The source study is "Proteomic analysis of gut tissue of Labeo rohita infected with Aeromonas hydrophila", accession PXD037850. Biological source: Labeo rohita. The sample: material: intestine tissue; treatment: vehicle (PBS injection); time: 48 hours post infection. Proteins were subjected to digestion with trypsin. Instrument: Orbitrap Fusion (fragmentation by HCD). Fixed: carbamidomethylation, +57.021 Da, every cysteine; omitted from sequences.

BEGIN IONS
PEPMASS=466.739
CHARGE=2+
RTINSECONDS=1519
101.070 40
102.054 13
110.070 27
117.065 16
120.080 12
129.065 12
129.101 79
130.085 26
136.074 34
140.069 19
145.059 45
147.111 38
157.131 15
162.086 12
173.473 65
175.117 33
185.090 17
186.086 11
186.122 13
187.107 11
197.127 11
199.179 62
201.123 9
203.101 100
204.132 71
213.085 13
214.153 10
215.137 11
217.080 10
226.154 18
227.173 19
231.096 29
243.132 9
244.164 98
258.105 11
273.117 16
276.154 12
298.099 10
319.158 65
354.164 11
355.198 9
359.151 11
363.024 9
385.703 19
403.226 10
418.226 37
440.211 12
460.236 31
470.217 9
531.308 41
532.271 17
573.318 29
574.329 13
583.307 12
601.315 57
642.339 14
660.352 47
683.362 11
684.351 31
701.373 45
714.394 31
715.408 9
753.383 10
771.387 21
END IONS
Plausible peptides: {"SGQELVDGK": "firm"}
PTMs: none; Theoretical neutral mass: 931.4611 Da; Bonds covered: 7 of 8; Measured neutral mass: 931.463 Da; Order not fixed by the main ion series: S1-G2
Annotation: 147.11 (y1) | 204.13 (y2) | 319.16 (y3) | 418.23 (y4) | 531.31 (y5) | 660.35 (y6) | 145.06 (b2) | 273.12 (b3) | 129.10 (y1-H2O) | 130.09 (y1-NH3) | 186.12 (y2-H2O) | 187.11 (y2-NH3) | 642.34 (y6-H2O) | 771.39 (y7-NH3) | 385.70 (y7-H2O²⁺) | 117.07 (a2) | 101.07 (imm. Q) | 102.05 (imm. E)